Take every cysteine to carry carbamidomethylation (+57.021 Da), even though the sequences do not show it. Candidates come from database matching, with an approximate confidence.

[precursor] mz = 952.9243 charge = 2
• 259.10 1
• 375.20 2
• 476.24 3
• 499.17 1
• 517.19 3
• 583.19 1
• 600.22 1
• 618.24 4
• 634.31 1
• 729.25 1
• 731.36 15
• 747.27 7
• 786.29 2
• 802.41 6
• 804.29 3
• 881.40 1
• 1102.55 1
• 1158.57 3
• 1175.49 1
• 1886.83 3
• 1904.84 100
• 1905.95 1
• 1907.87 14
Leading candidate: SGNEETEGPTTAPSATAER [firm]
Formula: C75H121N23O35
Precursor mass error: -2.9 ppm
Matched intensity: 87%
Bond coverage: 10 of 18
Species: Akkermansia muciniphila
Assigned peaks:
- b3+, 259.10
- y3+, 375.20
- y4+, 476.24
- b5-H2O+, 499.17
- b5+, 517.19
- b6-H2O+, 600.22
- b6+, 618.24
- y6+, 634.31
- b7-H2O+, 729.25
- y7+, 731.36
- b7+, 747.27
- b8-H2O+, 786.29
- y8+, 802.41
- b8+, 804.29
- y12+, 1158.57
- precursor+, 1904.84

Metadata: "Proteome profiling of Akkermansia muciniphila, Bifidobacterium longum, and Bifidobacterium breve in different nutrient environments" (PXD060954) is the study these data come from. The sample derives from Akkermansia muciniphila ATCC BAA-835. For digestion, trypsin was used. The experiment used timsTOF Pro as its mass spectrometer.